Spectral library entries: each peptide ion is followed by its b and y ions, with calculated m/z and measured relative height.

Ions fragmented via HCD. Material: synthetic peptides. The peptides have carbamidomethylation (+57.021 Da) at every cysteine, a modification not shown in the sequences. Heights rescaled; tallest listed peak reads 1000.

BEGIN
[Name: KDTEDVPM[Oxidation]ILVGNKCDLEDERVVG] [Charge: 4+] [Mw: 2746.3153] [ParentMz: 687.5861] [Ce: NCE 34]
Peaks
[173.092,39] [b3 2+]  [175.108,26] [y2]  [244.129,71] [b2]  [280.164,22] [y5 2+]  [393.187,138] [b7 2+]
[430.277,47] [y4]  [466.705,89] [b8 2+]  [474.219,32] [b4]  [523.247,52] [b9 2+]  [559.320,205] [y5]
[589.246,102] [b5]  [660.317,167] [y11 2+]  [674.347,136] [y6]  [687.343,906] [y18 3+]  [688.315,1000] [b6]
[717.338,46] [y12 2+]  [745.849,180] [y13 2+]  [785.368,30] [b7]  [795.383,229] [y14 2+]  [803.389,125] [y7]
[851.925,148] [y15 2+]  [908.467,83] [y16 2+]  [916.473,92] [y8]  [932.403,156] [b8]  [1031.500,84] [y9]
[1045.487,60] [b9]  [1191.531,92] [y10]
END

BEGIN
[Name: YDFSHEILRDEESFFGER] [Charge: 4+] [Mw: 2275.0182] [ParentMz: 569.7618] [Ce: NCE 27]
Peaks
[175.119,120] [y1]  [254.629,179] [y4 2+]  [279.098,181] [b2]  [361.183,636] [y3]  [508.251,721] [y4]
[588.616,116] [y14 3+]  [617.627,115] [y15 3+]  [655.320,152] [y5]  [666.650,610] [y16 3+]  [704.992,1000] [y17 3+]
[749.370,100] [y12 2+]  [767.844,198] [b12 2+]  [811.360,690] [b13 2+]  [813.892,185] [y13 2+]  [871.394,115] [y7]
[884.894,157] [b14 2+]  [1405.638,65] [b11]
END

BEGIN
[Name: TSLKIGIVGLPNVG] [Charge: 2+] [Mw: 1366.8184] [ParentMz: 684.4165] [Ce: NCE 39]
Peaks
[175.108,158] [y2]  [189.087,111] [b2]  [289.151,157] [y3]  [302.171,54] [b3]  [386.203,1000] [y4]
[430.266,126] [b4]  [435.276,27] [b9 2+]  [543.350,268] [b5]  [600.372,323] [b6]  [713.456,226] [b7]
[812.524,135] [b8]  [869.545,383] [b9]  [982.630,271] [b10]  [1193.725,35] [b12]
END

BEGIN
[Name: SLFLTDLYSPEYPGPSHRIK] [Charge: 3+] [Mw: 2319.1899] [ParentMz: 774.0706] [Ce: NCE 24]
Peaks
[147.113,51] [y1]  [201.123,515] [b2]  [348.192,506] [b3]  [446.262,55] [y8 2+]  [461.276,87] [b4]
[562.324,56] [b5]  [640.841,195] [y11 2+]  [677.350,49] [b6]  [684.357,358] [y12 2+]  [765.889,570] [y13 2+]
[822.431,192] [y14 2+]  [879.944,509] [y15 2+]  [891.516,110] [y8]  [930.468,1000] [y16 2+]  [953.498,151] [b8]
[987.010,417] [y17 2+]  [1060.544,410] [y18 2+]
END

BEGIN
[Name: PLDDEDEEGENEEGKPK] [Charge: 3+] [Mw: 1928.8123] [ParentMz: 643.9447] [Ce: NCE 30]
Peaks
[147.113,93] [y1]  [211.144,270] [b2]  [244.166,1000] [y2]  [326.171,226] [b3]  [372.261,55] [y3]
[401.209,198] [y7 2+]  [429.282,302] [y4]  [441.198,232] [b4]  [465.730,71] [y8 2+]  [494.241,289] [y9 2+]
[558.325,369] [y5]  [558.762,81] [y10 2+]  [570.241,262] [b5]  [623.283,83] [y11 2+]  [680.797,64] [y12 2+]
[685.268,558] [b6]  [687.367,235] [y6]  [745.318,127] [y13 2+]  [801.410,469] [y7]  [802.832,121] [y14 2+]
[814.310,442] [b7]  [860.345,904] [y15 2+]  [916.887,488] [y16 2+]  [930.453,97] [y8]  [943.353,169] [b8]
[987.474,341] [y9]  [1000.374,138] [b9]  [1116.517,112] [y10]  [1129.417,106] [b10]  [1243.460,43] [b11]
[1245.559,45] [y11]  [1360.586,31] [y12]  [1372.502,23] [b12]  [1501.545,21] [b13]
END

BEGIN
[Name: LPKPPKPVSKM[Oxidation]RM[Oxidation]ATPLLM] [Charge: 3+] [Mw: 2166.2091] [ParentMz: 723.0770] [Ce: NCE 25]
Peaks
[150.058,136] [y1]  [211.144,156] [b2]  [263.142,192] [y2]  [339.239,155] [b3]  [473.279,73] [y4]
[847.976,139] [b15 2+]  [896.502,81] [b16 2+]  [914.996,493] [y16 2+]  [953.044,1000] [b17 2+]  [979.043,83] [y17 2+]
[1009.586,203] [b18 2+]
END